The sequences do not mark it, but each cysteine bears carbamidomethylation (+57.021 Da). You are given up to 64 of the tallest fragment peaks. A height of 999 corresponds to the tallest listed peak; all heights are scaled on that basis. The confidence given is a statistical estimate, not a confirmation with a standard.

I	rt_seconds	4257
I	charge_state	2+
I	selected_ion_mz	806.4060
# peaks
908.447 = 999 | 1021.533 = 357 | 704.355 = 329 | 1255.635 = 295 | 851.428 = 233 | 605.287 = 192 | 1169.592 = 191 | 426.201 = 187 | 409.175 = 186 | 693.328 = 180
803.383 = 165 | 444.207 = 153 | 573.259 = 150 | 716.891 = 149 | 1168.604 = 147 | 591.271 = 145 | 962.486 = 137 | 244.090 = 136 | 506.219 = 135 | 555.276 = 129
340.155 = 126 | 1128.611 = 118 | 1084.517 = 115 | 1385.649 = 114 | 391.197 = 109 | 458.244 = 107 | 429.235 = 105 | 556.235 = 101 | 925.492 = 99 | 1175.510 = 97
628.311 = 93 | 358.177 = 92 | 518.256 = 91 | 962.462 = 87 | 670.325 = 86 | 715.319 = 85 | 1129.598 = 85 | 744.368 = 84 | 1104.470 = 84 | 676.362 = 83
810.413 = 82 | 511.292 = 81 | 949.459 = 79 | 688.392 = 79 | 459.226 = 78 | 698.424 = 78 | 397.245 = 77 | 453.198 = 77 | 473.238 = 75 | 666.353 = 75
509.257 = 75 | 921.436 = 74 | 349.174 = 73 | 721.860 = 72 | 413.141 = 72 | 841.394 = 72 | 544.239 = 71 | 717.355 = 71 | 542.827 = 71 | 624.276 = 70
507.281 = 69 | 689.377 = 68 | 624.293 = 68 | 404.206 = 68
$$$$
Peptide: QDISFLGFVVDDTR - confident, 98%
Modifications: none
Matched intensity: 47%
Bonds covered: 10 of 13
Observed mass: 1610.797 Da
Order not fixed by the main ion series: Q1-D2, D12-R14
Assignments: 244.090 (b2), 340.155 (b3-NH3), 391.197 (y3), 426.201 (b4-H2O), 444.207 (b4), 506.219 (y4), 573.259 (b5-H2O), 591.271 (b5), 605.287 (y5), 628.311 (y11²⁺), 676.362 (a6), 704.355 (b6), 744.368 (b7-NH3), 851.428 (y7), 908.447 (b8), 1021.533 (y9), 1168.604 (y10), 1255.635 (y11)

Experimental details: This one is from Arabidopsis thaliana. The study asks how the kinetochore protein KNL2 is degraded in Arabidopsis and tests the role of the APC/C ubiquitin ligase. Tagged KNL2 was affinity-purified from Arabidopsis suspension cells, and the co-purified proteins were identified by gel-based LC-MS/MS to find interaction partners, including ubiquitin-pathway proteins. Conditions of this sample: extract: IgG bead affinity purification, in-gel tryptic digest. The protease here was trypsin. Recorded on maXis.